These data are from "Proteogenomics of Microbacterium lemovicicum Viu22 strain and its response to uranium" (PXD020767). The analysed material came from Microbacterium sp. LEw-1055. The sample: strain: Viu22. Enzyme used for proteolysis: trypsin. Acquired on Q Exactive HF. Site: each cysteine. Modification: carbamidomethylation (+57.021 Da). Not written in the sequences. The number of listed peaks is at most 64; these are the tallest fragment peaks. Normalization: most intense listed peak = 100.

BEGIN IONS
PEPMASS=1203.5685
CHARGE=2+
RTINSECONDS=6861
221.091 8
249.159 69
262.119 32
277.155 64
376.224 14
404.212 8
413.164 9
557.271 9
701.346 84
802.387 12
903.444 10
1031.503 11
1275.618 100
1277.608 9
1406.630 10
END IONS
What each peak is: y4 404.212 | y7 +PEA 701.346 | y8 +T 802.387 | y9 +T 903.444 | y11 +GA 1031.503 | y13 +PF 1275.618 | b2 +YI 277.155 | b3 +V 376.224 | a2 249.159 | internal FN 262.119 | internal PEAD 413.164
Ranking:
1. YIVFNFDTMPFGATTPEADAAK (0.90)
Calculated monoisotopic mass: 2405.1249 Da
Matched intensity: 92%
Bonds covered: 8 of 21
Residues whose order the peaks leave open: Y1-I2, F4-M9, P10-F11, G12-A13, P16-A18, D19-K22